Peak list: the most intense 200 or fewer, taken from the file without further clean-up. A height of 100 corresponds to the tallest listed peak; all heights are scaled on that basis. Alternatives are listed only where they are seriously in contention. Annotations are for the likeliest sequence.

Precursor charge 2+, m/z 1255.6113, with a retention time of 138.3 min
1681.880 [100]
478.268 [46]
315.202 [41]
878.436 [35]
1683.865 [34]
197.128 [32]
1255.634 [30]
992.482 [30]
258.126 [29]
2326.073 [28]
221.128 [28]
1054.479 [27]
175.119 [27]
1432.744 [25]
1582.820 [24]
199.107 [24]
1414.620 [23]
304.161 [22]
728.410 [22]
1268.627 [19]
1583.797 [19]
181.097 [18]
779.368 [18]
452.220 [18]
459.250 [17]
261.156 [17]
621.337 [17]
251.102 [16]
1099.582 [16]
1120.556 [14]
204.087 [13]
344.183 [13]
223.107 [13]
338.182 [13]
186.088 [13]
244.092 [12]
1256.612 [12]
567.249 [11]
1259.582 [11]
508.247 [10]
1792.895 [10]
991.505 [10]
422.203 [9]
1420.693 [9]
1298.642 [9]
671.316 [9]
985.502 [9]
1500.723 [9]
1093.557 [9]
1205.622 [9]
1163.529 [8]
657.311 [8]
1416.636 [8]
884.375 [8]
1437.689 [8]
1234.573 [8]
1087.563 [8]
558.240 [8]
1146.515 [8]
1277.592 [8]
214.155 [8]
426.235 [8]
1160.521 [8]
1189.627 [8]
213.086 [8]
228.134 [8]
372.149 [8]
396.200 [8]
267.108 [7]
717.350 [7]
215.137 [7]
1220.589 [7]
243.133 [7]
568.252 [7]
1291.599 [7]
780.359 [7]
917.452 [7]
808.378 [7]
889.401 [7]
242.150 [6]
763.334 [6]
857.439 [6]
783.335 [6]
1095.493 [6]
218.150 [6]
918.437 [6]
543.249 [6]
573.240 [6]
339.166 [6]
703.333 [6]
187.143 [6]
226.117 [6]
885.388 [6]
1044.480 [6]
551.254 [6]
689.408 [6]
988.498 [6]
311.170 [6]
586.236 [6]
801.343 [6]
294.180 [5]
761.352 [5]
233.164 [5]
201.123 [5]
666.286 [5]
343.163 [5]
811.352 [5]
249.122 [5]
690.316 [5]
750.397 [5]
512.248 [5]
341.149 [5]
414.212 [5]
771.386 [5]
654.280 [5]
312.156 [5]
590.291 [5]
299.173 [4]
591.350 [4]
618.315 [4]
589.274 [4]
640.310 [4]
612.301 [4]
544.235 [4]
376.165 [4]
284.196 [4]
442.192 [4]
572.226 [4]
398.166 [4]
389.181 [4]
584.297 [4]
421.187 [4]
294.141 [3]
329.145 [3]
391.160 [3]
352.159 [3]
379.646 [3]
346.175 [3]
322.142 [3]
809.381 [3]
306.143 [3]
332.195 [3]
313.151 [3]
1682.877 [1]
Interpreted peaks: y2 +AK 218.150, y3 +P 315.202, y4 +Y 478.268, y5 +I 591.350, y6 +H 728.410, y7 +E 857.439, y8 +Q 985.502, y13 1582.820, y14 +V 1681.880, b2 +WA 258.126, b3 +Y 421.187, b6 +STG 666.286, y2-NH3 201.123, b7-H2O 811.352, internal-AYS 322.142, internal-VNE 343.163, internal-NEQ 372.149, internal-HIY 414.212, internal-LQEH 508.247, y14 13C 1682.877
Candidates:
1. WAYSTGYVNEQILQEHIYPAK	0.90
Precursor error: -7.9 ppm | Share of listed intensity explained: 22% | Bonds covered: 12 of 20 | Source protein: NADH-cytochrome b5 reductase (G4LXR9) | Location: 249-269 | Species: Schistosoma mansoni | Order not fixed by the main ion series: W1-A2, S4-G6, N9-L13, A20-K21

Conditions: Sample source (organism): Schistosoma mansoni. Sample details: material: male posterior third (back end); time: adult, 45 days after mouse infection; sex: male. The peptides result from digestion with trypsin.